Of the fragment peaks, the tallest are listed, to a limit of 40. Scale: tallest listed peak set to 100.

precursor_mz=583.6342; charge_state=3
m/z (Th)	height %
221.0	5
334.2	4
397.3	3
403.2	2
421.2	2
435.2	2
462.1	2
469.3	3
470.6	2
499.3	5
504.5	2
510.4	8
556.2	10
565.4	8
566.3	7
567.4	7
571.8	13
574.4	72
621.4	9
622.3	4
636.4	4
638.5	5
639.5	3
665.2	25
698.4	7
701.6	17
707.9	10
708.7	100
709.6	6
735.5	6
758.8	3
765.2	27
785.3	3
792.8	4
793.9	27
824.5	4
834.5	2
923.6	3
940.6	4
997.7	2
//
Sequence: YGISSMIQSQEK(+4.03)PDR(+6.02)
Estimated probability: 99%
Lower-ranked matches: none in contention
Modified residues: a SILAC label on K12 and a heavy SILAC label on R15 | Calculated mass: 1747.8808 Da | Error: -0.0 ppm | Bond coverage: 7 of 14 | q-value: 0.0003 | Source protein: Aspartate--tRNA ligase, cytoplasmic (DARS1, P14868) | Location: 29-43 | Protein's organism: Homo sapiens | Observed mass: 1747.881 Da
Peak labels: 221.0 = b2+; 334.2 = b3+; 403.2 = b4-H2O+; 421.2 = b4+; 435.2 = y7++; 499.3 = y8++; 510.4 = y13+++; 556.2 = y9++; 621.4 = y10++ or b6-H2O+; 636.4 = y5-H2O+; 665.2 = y11++; 708.7 = y12++; 765.2 = y13++; 793.9 = y14++; 997.7 = y8+

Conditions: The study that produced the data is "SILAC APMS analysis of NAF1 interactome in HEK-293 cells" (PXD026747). Sample source (organism): Homo sapiens. Recorded for this sample: strain: Flp-In T-REx 293; material: cells; time: 3 h induction. The digest was prepared with trypsin. Run on LTQ Orbitrap Elite. Fragment m/z values are accurate only to about 0.5.